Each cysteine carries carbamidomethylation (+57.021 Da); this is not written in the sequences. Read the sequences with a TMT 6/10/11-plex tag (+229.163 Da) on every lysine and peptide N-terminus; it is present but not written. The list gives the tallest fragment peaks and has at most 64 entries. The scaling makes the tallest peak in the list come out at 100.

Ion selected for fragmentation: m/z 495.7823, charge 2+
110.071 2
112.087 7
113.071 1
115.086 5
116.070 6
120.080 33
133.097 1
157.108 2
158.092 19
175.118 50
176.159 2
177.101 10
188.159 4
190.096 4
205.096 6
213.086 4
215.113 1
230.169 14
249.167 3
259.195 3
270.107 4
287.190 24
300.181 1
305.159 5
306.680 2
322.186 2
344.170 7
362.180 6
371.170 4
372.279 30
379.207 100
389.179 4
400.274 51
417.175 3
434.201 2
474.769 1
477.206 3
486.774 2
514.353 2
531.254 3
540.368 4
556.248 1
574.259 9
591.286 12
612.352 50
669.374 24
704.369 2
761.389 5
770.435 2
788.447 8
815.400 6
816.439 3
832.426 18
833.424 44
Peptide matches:
* GIPDGFR, probability 0.95
Mods: only the fixed ones
Elemental formula: C42[13C]4H72N11[15N]O12
Theoretical neutral mass: 989.5497 Da
Explained intensity: 78%
Backbone bonds with an ion: 5 of 6
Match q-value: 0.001
From protein: Catalase core domain-containing protein (NEMVEDRAFT_v1g103289, A7S3R1)
Position in protein: 28-34
Taxon: Nematostella vectensis
Observed mass: 989.550 Da
Residues whose order the peaks leave open: P3-D4
Marked peaks: imm R-NH3 (112.09), imm F (120.08), y1-H2O (157.11), y1-NH3 (158.09), y1 (175.12), int. GF-CO (177.10), int. GF (205.10), int. PD (213.09), intact tag (230.17), a1 (259.20), int. PDG (270.11), b1 (287.19), y2-NH3 (305.16), y2 (322.19), y3-NH3 (362.18), a2 (372.28), y3 (379.21), b2 (400.27), int. PDGF (417.18), y4-NH3 (477.21), prec-H2O++ (486.77), y5-NH3 (574.26), y5 (591.29), b4 (612.35), b5 (669.37), y6 (704.37), a6 (788.45), b6 (816.44)

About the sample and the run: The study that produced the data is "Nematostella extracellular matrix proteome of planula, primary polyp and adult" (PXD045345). The sample comes from Nematostella vectensis. Recorded for this sample: material: decellularized mesoglea (extracellular matrix). The digestion used trypsin. Acquired on Q Exactive.